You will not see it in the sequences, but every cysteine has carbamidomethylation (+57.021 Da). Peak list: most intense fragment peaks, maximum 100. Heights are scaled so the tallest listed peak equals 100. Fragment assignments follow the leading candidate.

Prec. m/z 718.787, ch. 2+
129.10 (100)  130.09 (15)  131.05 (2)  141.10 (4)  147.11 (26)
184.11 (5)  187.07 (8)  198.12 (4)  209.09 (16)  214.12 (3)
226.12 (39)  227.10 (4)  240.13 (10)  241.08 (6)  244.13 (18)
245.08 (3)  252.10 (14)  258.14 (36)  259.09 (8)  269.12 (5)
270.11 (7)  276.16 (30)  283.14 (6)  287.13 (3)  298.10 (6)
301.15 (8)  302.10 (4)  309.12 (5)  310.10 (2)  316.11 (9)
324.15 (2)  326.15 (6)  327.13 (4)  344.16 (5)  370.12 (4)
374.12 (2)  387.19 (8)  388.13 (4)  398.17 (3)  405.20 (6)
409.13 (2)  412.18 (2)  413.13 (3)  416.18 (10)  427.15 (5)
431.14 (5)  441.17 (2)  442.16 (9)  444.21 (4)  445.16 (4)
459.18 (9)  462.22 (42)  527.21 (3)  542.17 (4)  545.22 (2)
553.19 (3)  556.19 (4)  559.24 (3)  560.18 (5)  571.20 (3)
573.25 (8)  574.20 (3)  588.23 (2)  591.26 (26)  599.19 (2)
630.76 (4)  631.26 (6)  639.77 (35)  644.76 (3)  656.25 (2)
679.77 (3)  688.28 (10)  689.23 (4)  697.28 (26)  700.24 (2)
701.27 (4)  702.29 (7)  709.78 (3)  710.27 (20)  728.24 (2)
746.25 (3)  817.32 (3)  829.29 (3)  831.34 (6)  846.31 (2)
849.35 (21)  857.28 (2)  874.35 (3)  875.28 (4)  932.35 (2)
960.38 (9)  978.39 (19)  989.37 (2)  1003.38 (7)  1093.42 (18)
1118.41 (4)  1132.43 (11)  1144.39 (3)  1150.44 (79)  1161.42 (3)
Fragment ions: 147.11 is y1, 276.16 is y2, 405.20 is y3, 462.22 is y4, 591.26 is y5, 849.35 is y7, 978.39 is y8, 1093.42 is y9, 1150.44 is y10, 639.77 is y11^2, 287.13 is b2, 344.16 is b3, 459.18 is b4, 588.23 is b5, 846.31 is b7, 1161.42 is b10, 129.10 is y1-H2O, 130.09 is y1-NH3, 258.14 is y2-H2O, 387.19 is y3-H2O, 444.21 is y4-H2O, 573.25 is y5-H2O, 702.29 is y6-H2O, 831.34 is y7-H2O, 960.38 is y8-H2O, 1132.43 is y10-H2O, 630.76 is y11-H2O^2, 631.26 is y11-NH3^2, 269.12 is b2-H2O, 270.11 is b2-NH3, 326.15 is b3-H2O, 327.13 is b3-NH3, 441.17 is b4-H2O, 442.16 is b4-NH3, 571.20 is b5-NH3, 700.24 is b6-NH3, 829.29 is b7-NH3, 1144.39 is b10-NH3, 131.05 is a1, 709.78 is prec-H2O^2, 710.27 is prec-NH3^2, 187.07 is int(EG), 241.08 is int(EE-H2O), 245.08 is int(DE), 259.09 is int(EE), 298.10 is int(EEG-H2O), 301.15 is int(KGD), 302.10 is int(GDE), 316.11 is int(EEG), 370.12 is int(EEE-H2O), 374.12 is int(DEE), 388.13 is int(EEE), 431.14 is int(GDEE), 445.16 is int(EEEG)
Best hit: [Carbamyl]-DKGDEEEEGEEK 0.99
Modified residues: carbamylation on the N-terminus; Formula: C55H85N15O30; Calculated monoisotopic mass: 1435.5587 Da; Share of listed intensity explained: 71%; Cleavages seen: 10 of 11; From protein: Calnexin (CANX, P27824); Position in protein: 536-547; Protein's organism: Homo sapiens

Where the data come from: The origin of the sample is Homo sapiens. Recorded for this sample: clinical group: histologically normal; time: adult; material: CD4+ T cells; extract: basic reversed-phase peptide fractionation; method: basic reversed-phase fractionation, LTQ Orbitrap Elite; fraction: 19. The protein sample was treated with trypsin for digestion. Peptides were fragmented with HCD.